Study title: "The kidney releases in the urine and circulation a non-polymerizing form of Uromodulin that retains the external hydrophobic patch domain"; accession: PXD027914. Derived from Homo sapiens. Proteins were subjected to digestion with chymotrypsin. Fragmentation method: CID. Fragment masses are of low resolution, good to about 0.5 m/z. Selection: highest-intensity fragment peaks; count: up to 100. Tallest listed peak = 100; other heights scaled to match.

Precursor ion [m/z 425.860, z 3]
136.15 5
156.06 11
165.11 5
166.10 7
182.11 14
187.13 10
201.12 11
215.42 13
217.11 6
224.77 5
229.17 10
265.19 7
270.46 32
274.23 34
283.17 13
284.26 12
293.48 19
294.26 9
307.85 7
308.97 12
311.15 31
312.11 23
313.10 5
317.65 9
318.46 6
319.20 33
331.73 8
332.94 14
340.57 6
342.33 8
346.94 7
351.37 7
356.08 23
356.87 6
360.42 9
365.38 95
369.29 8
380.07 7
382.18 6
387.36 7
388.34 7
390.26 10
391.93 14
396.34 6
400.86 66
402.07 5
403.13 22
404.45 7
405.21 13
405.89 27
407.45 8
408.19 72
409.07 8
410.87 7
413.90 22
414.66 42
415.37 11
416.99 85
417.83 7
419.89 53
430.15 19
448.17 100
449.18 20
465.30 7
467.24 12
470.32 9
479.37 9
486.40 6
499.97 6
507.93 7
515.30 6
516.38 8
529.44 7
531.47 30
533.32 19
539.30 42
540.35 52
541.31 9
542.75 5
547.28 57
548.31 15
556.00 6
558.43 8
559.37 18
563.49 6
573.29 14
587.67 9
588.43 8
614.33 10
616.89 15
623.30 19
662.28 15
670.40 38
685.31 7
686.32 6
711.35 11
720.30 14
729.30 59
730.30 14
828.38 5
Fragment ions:
156.06,y1
319.20,y2
448.17,y3
547.28,y4
274.23,y4²⁺
662.28,y5
331.73,y5²⁺
405.21,y6²⁺
531.47,y8²⁺
467.24,b4
614.33,b5
307.85,b5²⁺
729.30,b6
365.38,b6²⁺
828.38,b7
414.66,b7²⁺
479.37,b8²⁺
430.15,y3-H2O
187.13,a2
419.89,p-H2O³⁺
136.15,imm Y
548.31,y4 M+1
730.30,b6 M+1
Plausible peptides:
* TIHDFDVEYH: very strong, 99%
PTMs: none | Calculated mass: 1274.5568 Da | Matched intensity: 37% | Backbone bonds with an ion: 7 of 9 | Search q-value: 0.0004 | Source protein: Cubilin (CUBN, O60494) | Protein's organism: Homo sapiens | Measured neutral mass: 1274.558 Da | Peptide ends: one end was not made by the enzyme